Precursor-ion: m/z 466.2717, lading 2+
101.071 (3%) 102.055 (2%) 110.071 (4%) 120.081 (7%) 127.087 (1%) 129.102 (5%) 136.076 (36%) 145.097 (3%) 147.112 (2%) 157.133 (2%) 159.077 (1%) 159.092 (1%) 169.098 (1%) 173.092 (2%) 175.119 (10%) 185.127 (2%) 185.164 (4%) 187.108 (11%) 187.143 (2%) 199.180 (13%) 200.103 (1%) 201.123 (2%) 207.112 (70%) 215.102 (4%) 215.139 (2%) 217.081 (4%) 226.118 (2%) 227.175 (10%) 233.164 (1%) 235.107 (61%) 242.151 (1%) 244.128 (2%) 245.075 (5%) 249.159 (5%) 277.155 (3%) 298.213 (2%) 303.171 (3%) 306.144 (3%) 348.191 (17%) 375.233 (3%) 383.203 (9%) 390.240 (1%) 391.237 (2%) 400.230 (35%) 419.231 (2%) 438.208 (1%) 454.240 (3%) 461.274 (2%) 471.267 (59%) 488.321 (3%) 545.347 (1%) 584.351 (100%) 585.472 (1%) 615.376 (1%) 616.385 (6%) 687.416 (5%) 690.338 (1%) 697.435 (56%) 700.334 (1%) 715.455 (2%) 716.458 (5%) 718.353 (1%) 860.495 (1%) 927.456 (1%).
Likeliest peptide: AYILAPQR
Probability correct: 0.99
Modifications: none
Molecular formula: C43H70N12O11
Calculated mass: 930.5287 Da
Error: +0.2 ppm
Explained intensity: 82%
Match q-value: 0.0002
Neutral mass: 930.529 Da
Residues whose order the peaks leave open: P6-Q7
Ion assignments:
101.071 (3%) [immonium Q] 102.055 (2%) [?] 110.071 (4%) [?] 120.081 (7%) [?] 127.087 (1%) [?] 129.102 (5%) [?] 136.076 (36%) [immonium Y] 145.097 (3%) [?] 147.112 (2%) [?] 157.133 (2%) [int(LA-CO)] 159.077 (1%) [?] 159.092 (1%) [?] 169.098 (1%) [int(AP)] 173.092 (2%) [?] 175.119 (10%) [y1+] 185.127 (2%) [int(LA)] 185.164 (4%) [?] 187.108 (11%) [?] 187.143 (2%) [?] 199.180 (13%) [int(IL-CO)] 200.103 (1%) [?] 201.123 (2%) [?] 207.112 (70%) [a2+] 215.102 (4%) [?] 215.139 (2%) [?] 217.081 (4%) [?] 226.118 (2%) [int(PQ)] 227.175 (10%) [int(IL)] 233.164 (1%) [?] 235.107 (61%) [b2+] 242.151 (1%) [?] 244.128 (2%) [?] 245.075 (5%) [?] 249.159 (5%) [int(YI-CO)] 277.155 (3%) [int(YI)] 298.213 (2%) [int(ILA)] 303.171 (3%) [?] 306.144 (3%) [?] 348.191 (17%) [b3+] 375.233 (3%) [?] 383.203 (9%) [y3-NH3+] 390.240 (1%) [int(YIL)] 391.237 (2%) [?] 400.230 (35%) [y3+] 419.231 (2%) [?] 438.208 (1%) [?] 454.240 (3%) [y4-NH3+] 461.274 (2%) [b4+] 471.267 (59%) [y4+] 488.321 (3%) [?] 545.347 (1%) [?] 584.351 (100%) [y5+] 585.472 (1%) [?] 615.376 (1%) [?] 616.385 (6%) [?] 687.416 (5%) [?] 690.338 (1%) [?] 697.435 (56%) [y6+] 700.334 (1%) [?] 715.455 (2%) [?] 716.458 (5%) [?] 718.353 (1%) [?] 860.495 (1%) [y7+] 927.456 (1%) [?].

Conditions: The proteins underwent trypsin digestion. MS2 spectra: HCD, acquired on Orbitrap Exploris 480.